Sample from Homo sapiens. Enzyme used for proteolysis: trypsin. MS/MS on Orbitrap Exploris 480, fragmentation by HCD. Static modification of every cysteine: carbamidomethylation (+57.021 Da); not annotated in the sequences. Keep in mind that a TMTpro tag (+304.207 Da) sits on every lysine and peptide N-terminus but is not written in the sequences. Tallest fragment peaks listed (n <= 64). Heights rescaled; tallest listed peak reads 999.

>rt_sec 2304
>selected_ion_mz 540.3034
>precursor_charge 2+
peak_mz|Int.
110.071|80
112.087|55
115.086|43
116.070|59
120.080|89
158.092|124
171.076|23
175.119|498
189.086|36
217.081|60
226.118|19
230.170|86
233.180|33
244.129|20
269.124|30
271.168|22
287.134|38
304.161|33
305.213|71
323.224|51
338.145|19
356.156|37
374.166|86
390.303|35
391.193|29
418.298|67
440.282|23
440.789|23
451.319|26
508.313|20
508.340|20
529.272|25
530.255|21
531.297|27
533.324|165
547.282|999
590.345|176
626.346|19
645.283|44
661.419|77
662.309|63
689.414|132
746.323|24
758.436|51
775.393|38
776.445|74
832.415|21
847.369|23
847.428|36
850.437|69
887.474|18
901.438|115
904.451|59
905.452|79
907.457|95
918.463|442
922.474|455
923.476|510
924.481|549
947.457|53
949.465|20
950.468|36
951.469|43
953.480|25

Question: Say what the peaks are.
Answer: [(175.119, "y(1)"), (304.161, "y(2)"), (391.193, "y(3)"), (547.282, "y(5)"), (662.309, "y(6)"), (418.298, "b(1)"), (533.324, "b(2)"), (590.345, "b(3)"), (689.414, "b(4)"), (776.445, "b(5)"), (158.092, "y(1)-NH3"), (287.134, "y(2)-NH3"), (374.166, "y(3)-NH3"), (529.272, "y(5)-H2O"), (530.255, "y(5)-NH3"), (645.283, "y(6)-NH3"), (758.436, "b(5)-H2O"), (887.474, "b(6)-H2O"), (390.303, "a(1)"), (661.419, "a(4)"), (531.297, "prec-H2O++"), (189.086, "int SE-CO"), (217.081, "int SE"), (226.118, "int GVS-H2O"), (244.129, "int GVS"), (112.087, "imm(R-NH3)"), (305.213, "tag ion")]

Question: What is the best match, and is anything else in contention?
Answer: LN(deam)GVSER (99%)